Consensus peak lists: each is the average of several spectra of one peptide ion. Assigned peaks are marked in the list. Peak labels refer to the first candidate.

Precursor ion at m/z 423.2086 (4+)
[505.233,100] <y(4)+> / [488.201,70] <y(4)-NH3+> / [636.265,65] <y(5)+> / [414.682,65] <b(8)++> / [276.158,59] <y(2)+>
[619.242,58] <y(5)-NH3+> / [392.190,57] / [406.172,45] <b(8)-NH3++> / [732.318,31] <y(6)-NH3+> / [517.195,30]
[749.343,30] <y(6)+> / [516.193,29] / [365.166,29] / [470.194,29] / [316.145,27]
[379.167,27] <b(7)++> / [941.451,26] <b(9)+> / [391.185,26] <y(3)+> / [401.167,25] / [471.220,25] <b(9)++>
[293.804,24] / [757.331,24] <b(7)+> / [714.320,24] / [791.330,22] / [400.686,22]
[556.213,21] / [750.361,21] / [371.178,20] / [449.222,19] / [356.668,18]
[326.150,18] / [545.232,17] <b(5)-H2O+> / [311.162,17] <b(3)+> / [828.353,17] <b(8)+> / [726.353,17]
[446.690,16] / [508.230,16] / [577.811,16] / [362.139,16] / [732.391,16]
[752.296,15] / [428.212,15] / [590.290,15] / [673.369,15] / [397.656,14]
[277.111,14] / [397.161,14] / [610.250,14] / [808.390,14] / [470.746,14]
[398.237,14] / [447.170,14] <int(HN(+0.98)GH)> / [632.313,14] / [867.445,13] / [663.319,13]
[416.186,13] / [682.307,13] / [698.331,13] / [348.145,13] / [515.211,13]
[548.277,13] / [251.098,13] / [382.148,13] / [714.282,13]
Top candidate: NPVHN(+0.98)GHALLMNDTR
Confidence: high
Alternatives: N(+0.98)PVHNGHALLMNDTR, very low
Modifications: deamidation on N5
Elemental formula: C70H112N24O23S
Calculated monoisotopic mass: 1688.8053 Da
Matched intensity: 46%
Backbone bonds with an ion: 8 of 14
Order taken from the database: N1-V3, H4-H7, T14-R15

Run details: The sample was sourced from Zea mays. Fragmentation | CID.